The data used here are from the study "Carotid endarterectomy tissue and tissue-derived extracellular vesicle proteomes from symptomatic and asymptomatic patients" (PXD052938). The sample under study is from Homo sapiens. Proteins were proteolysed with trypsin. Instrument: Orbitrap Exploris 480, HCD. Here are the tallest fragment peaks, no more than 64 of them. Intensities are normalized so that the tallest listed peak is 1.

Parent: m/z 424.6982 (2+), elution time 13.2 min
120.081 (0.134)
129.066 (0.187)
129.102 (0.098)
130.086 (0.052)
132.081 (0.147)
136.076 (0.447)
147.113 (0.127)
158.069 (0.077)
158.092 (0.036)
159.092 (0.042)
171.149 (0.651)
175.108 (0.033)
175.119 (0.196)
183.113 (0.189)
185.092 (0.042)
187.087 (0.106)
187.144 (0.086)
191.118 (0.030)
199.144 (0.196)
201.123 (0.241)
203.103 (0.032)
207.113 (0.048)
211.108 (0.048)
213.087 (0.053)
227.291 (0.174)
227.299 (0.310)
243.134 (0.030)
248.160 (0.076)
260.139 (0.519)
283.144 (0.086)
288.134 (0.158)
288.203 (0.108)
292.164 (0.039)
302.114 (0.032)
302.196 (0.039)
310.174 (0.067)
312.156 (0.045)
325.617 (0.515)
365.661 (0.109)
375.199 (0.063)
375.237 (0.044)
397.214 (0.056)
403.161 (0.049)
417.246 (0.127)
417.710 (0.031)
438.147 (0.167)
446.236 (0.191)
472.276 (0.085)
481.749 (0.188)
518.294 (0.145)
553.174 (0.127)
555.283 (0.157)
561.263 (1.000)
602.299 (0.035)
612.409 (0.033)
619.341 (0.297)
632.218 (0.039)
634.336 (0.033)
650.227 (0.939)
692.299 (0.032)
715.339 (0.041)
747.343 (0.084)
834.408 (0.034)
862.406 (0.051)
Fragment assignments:
* 175.12 = y1
* 375.20 = y3
* 446.24 = y4
* 561.26 = y5
* 747.34 = y6
* 288.13 = b2
* 403.16 = b3
* 158.09 = y1-NH3
* 365.66 = y6-NH3++
* 260.14 = a2
* 159.09 = imm W
Match: TWDAAER
Conf.: 99%
Modified residues: none
Chemical formula: C36H53N11O13
Explained intensity: 25%
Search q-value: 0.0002
Protein's organism: Homo sapiens
Neutral mass: 847.382 Da